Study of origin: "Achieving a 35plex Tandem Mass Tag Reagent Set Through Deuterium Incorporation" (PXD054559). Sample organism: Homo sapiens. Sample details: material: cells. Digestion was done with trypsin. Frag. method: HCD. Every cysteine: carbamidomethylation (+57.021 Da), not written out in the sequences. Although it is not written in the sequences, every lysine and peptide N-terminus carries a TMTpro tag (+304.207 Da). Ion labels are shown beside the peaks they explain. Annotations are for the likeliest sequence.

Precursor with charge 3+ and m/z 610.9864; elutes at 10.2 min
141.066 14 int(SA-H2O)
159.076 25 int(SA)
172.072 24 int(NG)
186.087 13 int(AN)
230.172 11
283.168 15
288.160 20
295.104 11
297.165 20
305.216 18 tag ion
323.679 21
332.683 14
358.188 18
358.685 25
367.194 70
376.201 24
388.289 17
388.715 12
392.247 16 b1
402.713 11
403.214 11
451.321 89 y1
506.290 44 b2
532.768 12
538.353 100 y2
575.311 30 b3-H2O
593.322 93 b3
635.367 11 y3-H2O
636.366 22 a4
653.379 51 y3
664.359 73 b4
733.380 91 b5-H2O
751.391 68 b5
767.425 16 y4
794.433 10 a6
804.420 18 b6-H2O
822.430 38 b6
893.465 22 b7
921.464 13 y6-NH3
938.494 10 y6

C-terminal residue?
K, lysine.

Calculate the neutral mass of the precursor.
It is 1829.937 Da, since (m/z − 1.00728) × 3 gives that value.

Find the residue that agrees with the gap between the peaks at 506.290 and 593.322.
A gap of 87.032 fits serine (S), residue mass 87.032.

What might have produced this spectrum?
* SNSASAANGNDSK, probability 0.99

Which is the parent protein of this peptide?
Polypyrimidine tract-binding protein 1 (PTBP1, P26599), residues 33 to 45.

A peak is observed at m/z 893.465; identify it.
The identity of the m/z 893.465 peak is b7: the first 7 residues (SNSASAA), charge 1+.